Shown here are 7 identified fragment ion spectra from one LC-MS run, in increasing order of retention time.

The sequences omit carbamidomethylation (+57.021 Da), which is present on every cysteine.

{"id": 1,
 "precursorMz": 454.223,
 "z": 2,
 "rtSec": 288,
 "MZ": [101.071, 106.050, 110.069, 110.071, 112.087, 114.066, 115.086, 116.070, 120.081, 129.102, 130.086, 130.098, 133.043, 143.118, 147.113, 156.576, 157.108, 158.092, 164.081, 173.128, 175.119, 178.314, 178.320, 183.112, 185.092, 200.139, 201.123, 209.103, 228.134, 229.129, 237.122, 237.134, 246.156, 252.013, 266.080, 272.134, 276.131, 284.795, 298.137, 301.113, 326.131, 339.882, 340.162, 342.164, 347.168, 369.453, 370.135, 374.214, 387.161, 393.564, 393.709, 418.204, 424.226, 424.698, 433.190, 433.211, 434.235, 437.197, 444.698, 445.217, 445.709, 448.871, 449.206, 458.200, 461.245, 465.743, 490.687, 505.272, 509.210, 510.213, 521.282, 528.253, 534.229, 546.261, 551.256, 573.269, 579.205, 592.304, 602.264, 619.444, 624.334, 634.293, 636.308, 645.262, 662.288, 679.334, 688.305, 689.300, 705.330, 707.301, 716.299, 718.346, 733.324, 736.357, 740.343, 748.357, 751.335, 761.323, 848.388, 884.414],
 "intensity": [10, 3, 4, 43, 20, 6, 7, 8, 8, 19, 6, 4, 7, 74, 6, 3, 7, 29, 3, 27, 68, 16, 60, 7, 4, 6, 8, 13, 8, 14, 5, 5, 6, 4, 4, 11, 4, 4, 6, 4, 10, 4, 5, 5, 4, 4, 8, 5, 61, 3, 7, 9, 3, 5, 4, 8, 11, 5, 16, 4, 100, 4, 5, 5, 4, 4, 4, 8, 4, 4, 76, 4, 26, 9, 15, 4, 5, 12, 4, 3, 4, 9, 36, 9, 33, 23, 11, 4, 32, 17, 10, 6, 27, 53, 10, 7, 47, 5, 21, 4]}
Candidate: RDDFQAR [99%]
Annotated peaks:
101.07  imm Q
112.09  imm R-17
120.08  imm F
157.11  y1-18
158.09  y1-17
175.12  y1
229.13  y2-17
246.16  y2
272.13  b2
276.13  internal FQ
347.17  internal FQA
370.14  b3-17
374.21  y3
387.16  b3
445.22  prec-18^2+
445.71  prec-17^2+
521.28  y4
534.23  b4
634.29  a5
636.31  y5
645.26  b5-17
662.29  b5
705.33  a6
716.30  b6-17
733.32  b6
751.34  y6

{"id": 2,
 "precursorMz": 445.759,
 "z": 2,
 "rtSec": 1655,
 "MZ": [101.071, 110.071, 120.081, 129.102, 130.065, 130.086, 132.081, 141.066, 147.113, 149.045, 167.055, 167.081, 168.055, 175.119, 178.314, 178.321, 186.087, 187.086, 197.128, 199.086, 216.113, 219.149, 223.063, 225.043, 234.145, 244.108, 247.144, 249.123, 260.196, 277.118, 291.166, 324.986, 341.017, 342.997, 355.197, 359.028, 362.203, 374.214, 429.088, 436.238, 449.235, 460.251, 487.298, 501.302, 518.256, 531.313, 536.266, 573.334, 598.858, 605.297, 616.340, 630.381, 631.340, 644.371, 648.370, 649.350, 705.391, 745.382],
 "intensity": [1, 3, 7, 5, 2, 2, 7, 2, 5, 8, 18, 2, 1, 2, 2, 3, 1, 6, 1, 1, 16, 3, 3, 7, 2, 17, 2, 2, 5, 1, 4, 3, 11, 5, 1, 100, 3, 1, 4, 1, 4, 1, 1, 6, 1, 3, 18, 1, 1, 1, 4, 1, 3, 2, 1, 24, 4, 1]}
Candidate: VFAIANQK [90%]
Annotated peaks:
101.07  imm Q
120.08  imm F
129.10  y1-18
130.09  y1-17
147.11  y1
219.15  a2
247.14  b2
460.25  y4
573.33  y5
616.34  b6
644.37  y6
Probable co-eluting peptide: GGAGFPTGVK (2+), giving b3 186.09, y5 501.30, y6 648.37, y7 705.39

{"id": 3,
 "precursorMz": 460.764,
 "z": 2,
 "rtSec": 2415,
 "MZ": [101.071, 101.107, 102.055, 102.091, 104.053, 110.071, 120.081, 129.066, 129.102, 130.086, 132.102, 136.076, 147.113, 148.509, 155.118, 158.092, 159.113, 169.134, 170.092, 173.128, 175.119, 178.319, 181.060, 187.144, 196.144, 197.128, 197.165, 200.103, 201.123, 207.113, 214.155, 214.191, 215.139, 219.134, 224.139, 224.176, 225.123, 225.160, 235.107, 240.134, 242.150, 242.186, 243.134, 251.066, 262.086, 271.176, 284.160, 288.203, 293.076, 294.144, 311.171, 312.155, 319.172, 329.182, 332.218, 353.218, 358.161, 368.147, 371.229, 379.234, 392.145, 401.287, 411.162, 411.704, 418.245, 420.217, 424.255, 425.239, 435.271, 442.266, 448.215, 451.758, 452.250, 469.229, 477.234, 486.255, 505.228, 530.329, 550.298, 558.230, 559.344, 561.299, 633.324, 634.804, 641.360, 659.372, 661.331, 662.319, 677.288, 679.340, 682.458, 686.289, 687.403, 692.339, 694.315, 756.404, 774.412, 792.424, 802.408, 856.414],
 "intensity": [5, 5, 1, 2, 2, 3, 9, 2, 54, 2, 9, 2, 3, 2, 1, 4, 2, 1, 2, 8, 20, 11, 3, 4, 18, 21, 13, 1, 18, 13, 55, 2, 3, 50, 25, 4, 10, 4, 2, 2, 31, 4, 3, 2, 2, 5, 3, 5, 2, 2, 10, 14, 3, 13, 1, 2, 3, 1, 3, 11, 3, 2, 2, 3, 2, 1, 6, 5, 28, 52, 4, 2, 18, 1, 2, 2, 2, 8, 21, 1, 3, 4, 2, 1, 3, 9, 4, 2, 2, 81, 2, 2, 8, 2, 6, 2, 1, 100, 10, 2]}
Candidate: KLEDFIR [99%]
Annotated peaks:
101.11  a1
102.06  imm E
120.08  imm F
158.09  y1-17
175.12  y1
214.19  a2
224.18  b2-18
225.16  b2-17
242.19  b2
271.18  y2-17
288.20  y2
353.22  b3-18
358.16  internal LED
371.23  b3
392.15  internal EDF
418.25  y3-17
435.27  y3
451.76  prec-18^2+
452.25  prec-17^2+
469.23  b4-17
486.26  b4
505.23  internal LEDF
550.30  y4
633.32  b5
661.33  y5-18
662.32  y5-17
679.34  y5
774.41  y6-18
792.42  y6

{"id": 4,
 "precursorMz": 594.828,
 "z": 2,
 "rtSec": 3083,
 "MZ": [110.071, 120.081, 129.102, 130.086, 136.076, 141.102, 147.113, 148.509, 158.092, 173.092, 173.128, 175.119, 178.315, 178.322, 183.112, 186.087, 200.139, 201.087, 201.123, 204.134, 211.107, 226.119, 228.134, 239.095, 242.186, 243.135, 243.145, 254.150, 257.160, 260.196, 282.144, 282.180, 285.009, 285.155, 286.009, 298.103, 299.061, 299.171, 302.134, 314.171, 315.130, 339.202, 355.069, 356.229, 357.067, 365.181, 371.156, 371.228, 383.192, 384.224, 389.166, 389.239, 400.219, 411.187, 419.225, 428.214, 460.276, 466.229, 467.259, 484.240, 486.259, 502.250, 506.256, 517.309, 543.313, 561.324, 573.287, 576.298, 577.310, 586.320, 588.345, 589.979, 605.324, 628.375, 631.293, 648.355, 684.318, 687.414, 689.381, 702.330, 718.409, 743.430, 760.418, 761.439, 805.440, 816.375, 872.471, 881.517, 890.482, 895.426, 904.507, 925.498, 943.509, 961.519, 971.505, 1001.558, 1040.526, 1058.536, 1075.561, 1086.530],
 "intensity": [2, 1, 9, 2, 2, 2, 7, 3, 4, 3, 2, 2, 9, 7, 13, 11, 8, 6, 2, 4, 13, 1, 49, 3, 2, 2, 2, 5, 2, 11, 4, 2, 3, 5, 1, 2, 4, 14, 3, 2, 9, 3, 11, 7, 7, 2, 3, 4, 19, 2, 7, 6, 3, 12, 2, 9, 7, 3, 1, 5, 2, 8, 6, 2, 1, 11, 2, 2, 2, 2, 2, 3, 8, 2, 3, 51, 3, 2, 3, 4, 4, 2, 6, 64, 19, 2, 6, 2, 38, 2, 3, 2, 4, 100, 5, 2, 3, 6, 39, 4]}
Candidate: INAELSTAEIK [99%]
Annotated peaks:
129.10  y1-18
130.09  y1-17
147.11  y1
158.09  internal NA-28
173.09  internal TA
173.13  internal LS-28
183.11  internal LS-18
186.09  internal NA
200.14  a2
201.09  internal AE
201.12  internal LS
211.11  b2-17
228.13  b2
242.19  y2-18
243.14  internal EL
260.20  y2
282.14  b3-17
299.17  b3
302.13  internal TAE
314.17  internal AEL
315.13  internal NAE
371.23  y3-18
389.17  internal STAE
389.24  y3
400.22  a4
411.19  b4-17
428.21  b4
460.28  y4
543.31  y5-18
561.32  y5
648.36  y6
743.43  y7-18
761.44  y7
872.47  y8-18
890.48  y8
943.51  y9-18
961.52  y9
1058.54  y10-17
1075.56  y10

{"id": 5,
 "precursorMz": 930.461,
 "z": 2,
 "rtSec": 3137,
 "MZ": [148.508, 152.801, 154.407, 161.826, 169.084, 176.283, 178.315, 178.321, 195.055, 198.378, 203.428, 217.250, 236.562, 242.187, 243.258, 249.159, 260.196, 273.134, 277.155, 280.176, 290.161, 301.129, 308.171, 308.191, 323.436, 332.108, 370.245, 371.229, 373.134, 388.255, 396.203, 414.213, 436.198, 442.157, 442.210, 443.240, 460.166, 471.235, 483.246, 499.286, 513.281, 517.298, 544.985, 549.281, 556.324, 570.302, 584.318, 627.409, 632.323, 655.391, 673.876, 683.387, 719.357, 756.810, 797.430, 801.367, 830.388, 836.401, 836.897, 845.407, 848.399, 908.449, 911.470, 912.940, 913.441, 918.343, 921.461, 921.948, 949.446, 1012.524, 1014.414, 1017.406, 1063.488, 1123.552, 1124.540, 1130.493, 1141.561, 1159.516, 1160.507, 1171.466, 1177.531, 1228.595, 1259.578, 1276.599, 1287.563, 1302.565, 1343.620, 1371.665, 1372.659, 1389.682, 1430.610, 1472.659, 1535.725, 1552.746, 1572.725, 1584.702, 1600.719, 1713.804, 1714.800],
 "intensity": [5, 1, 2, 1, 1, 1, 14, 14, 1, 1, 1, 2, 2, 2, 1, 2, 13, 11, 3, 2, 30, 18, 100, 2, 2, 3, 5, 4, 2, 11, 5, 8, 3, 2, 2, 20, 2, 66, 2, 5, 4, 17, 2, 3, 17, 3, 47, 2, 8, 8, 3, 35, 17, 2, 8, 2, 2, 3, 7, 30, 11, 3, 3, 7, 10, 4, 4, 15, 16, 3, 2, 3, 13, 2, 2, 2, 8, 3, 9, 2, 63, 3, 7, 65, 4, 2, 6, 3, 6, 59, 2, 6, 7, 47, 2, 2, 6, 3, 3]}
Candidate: GLHYLVNNTESDEQLK [99%]
Annotated peaks:
242.19  y2-18
249.16  internal YL-28
260.20  y2
273.13  internal HY-28
277.16  internal YL
280.18  a3
290.16  b3-18
301.13  internal HY
308.17  b3
332.11  internal ESD
370.25  y3-18
371.23  y3-17
373.13  internal DEQ
388.26  y3
414.21  internal LHY
443.24  a4
460.17  internal SDEQ
471.24  b4
499.29  y4-18
513.28  internal HYLV
517.30  y4
556.32  a5
584.32  b5
632.32  y5
655.39  a6
683.39  b6
719.36  y6
797.43  b7
830.39  y7-18
836.40  y14-18^2+
836.90  y14-17^2+
845.41  y14^2+
848.40  y7
911.47  b8
921.46  prec-18^2+
921.95  prec-17^2+
949.45  y8
1012.52  b9
1063.49  y9
1123.55  b10-18
1124.54  b10-17
1141.56  b10
1159.52  y10-18
1160.51  y10-17
1177.53  y10
1228.60  b11
1259.58  y11-17
1276.60  y11
1343.62  b12
1371.67  y12-18
1372.66  y12-17
1389.68  y12
1472.66  b13
1535.73  y13-17
1552.75  y13
1572.73  a14
1600.72  b14
1713.80  b15
1714.80  b15 isotope

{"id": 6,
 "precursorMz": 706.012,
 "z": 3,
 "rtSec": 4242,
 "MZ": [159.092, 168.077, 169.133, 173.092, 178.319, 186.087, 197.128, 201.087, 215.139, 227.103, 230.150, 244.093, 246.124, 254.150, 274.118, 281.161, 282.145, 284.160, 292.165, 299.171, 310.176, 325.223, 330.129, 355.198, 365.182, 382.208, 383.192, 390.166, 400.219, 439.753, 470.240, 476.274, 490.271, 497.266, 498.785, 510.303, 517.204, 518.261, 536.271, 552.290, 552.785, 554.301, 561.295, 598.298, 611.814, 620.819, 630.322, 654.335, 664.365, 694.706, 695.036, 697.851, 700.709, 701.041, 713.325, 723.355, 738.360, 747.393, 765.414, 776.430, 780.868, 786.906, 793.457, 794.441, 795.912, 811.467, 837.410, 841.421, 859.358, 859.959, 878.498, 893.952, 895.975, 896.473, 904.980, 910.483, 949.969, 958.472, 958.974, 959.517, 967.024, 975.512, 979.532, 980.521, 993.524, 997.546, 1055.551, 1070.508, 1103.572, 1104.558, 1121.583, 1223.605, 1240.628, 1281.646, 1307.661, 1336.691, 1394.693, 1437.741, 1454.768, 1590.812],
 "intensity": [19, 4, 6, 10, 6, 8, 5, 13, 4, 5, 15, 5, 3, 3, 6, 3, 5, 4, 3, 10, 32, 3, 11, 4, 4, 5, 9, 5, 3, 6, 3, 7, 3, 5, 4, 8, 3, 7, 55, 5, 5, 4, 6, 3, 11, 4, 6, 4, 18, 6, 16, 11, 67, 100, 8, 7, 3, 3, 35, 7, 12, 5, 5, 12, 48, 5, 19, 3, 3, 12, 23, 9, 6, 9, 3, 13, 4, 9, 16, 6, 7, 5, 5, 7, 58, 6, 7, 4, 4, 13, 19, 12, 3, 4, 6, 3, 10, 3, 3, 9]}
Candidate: AEEILDADHYGLEEVKER [90%]
Annotated peaks:
173.09  a2
201.09  b2
330.13  b3
552.79  y9-18^2+
630.32  y10^2+
723.36  y12^2+
780.87  y13^2+
837.41  y14^2+
893.95  y15^2+
949.97  y16-17^2+
958.47  y16^2+
958.97  y16^2+ isotope
959.52  y8
1104.56  y9-18
Probable co-eluting peptide: QGLTKPVSWQDLTKPEYK (3+), giving b2 186.09, b3 299.17, y2 310.18, b4 400.22, y4 536.27, y5 664.37, y6 765.41, b8 811.47, y7 878.50, y8 993.52, b9 997.55, y9 1121.58, b11 1240.63, y10 1307.66, y11 1394.69, b13 1454.77, y13 1590.81

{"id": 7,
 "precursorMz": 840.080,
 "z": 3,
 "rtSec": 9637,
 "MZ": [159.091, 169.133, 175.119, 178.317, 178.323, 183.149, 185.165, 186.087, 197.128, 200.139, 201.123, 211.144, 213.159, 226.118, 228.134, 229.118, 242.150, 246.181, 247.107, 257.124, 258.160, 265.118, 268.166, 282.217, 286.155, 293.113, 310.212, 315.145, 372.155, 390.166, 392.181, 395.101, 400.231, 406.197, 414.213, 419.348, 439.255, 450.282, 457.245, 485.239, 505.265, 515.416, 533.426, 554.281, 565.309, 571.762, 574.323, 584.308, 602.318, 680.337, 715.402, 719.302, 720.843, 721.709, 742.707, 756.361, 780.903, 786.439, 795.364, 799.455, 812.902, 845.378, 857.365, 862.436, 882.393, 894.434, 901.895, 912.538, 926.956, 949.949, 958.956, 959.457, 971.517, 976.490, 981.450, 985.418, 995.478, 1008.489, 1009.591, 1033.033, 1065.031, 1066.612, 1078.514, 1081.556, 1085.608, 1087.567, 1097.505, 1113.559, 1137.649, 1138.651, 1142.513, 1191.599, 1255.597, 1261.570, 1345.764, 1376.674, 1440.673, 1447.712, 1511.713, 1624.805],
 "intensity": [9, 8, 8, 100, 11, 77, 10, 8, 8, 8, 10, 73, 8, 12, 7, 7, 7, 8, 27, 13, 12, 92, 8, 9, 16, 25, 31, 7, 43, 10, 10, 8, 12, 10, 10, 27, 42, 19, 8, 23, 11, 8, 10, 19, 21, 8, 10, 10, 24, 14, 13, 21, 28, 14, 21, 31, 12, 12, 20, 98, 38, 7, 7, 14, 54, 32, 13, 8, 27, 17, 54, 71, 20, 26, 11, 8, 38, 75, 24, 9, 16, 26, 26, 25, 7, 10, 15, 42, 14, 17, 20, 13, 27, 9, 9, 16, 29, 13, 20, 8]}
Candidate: EYPLVEYLAGQLM[Oxidation]LSDDDRFK [99%]
Annotated peaks:
242.15  internal LAG
257.12  internal AGQ
265.12  a2
293.11  b2
310.21  internal PLV
372.16  b3-18
390.17  b3
392.18  internal VEY
406.20  internal EYL
439.26  internal PLVE
450.28  y3
485.24  b4-18
505.27  internal LVEY
565.31  y4
571.76  y9^2+
574.32  a5
584.31  b5-18
602.32  b5
680.34  y5
715.40  internal PLVEYL
720.84  y12^2+
742.71  y19^3+
756.36  y13^2+
780.90  y14-64^2+
795.36  y6
812.90  y14^2+
882.39  y7
926.96  y16-64^2+
949.95  y16-18^2+
958.96  y16^2+
959.46  y16^2+ isotope
976.49  y17-64^2+
995.48  y8
1008.49  y17^2+
1033.03  y18-64^2+
1065.03  y18^2+
1078.51  y9-64
1081.56  y19-64^2+
1113.56  y19^2+
1142.51  y9
1191.60  y10-64
1255.60  y10
1376.67  y12-64
1440.67  y12
1447.71  y13-64
1511.71  y13
1624.81  y14

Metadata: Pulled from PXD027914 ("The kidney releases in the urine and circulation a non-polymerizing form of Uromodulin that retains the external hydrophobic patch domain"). Sample conditions: organism: Homo sapiens; method: Orbitrap Fusion Lumos, trypsin digest, EThcD. Digest: trypsin. Fragmentation used: HCD.